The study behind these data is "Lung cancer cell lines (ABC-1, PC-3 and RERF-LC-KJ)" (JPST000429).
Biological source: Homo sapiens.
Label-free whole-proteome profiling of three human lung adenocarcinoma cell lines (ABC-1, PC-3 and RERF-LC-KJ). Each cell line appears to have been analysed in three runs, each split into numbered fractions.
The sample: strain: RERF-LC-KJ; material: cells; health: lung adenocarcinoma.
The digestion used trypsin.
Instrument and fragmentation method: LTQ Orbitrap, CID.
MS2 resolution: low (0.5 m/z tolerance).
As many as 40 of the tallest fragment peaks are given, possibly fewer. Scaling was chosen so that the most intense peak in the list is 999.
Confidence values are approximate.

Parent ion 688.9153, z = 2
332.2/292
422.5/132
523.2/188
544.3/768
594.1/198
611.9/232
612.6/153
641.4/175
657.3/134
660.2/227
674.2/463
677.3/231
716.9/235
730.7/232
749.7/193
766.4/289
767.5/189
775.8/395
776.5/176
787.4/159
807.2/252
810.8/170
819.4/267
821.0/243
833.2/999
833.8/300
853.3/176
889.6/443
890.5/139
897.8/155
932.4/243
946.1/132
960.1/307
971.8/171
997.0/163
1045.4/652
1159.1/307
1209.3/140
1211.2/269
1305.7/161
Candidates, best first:
* M(ox)ALLVPLVYTIK | very strong, 98%
Cleavages seen: 6 of 11
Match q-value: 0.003
Species: Homo sapiens
Neutral mass: 1375.816 Da
Matched peaks:
833.2	y7
932.4	y8
1045.4	y9
1159.1	y10
332.2	b3
544.3	b5
641.4	b6
853.3	b8